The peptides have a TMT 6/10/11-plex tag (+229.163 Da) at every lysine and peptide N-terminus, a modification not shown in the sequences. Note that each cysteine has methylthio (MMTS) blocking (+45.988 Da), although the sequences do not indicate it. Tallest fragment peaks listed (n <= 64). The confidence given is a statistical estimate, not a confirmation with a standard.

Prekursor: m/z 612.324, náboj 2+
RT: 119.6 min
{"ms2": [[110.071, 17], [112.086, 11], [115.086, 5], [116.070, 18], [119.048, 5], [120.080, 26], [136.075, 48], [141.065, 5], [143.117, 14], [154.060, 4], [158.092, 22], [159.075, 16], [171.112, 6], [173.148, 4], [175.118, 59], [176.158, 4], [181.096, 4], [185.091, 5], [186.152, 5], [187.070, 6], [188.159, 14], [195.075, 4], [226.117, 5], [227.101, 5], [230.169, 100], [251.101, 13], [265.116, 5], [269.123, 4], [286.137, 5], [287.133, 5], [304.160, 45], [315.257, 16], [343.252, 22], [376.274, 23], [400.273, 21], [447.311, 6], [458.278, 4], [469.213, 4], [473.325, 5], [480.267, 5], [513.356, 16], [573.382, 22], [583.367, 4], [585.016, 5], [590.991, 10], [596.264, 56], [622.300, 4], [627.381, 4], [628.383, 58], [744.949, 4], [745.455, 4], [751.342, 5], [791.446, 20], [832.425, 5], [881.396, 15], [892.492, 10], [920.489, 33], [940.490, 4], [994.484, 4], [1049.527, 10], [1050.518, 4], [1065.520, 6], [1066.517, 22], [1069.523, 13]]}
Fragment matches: 175.118: y(1); 304.160: y(2); 596.264: y(4); 881.396: y(7); 343.252: b(1); 400.273: b(2); 513.356: b(3); 628.383: b(4); 791.446: b(5); 920.489: b(6); 1049.527: b(7); 158.092: y(1)-17; 287.133: y(2)-17; 315.257: a(1); 892.492: a(6); 143.117: int. GL-28; 171.112: int. GL; 286.137: int. GLD; 112.086: imm(R-17); 136.075: imm(Y); 230.169: tag ion
First choice: LGLDYEER, probability 0.99
Calculated mass: 1222.6397 Da; Intensity explained: 63%; Bond coverage: 7 of 7; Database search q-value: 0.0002; Order not fixed by the main ion series: none

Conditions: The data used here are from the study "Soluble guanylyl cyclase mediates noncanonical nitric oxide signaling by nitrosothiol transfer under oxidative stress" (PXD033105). The study's record names Mus musculus and Rattus norvegicus. Protease used: trypsin. The data come from Q Exactive HF.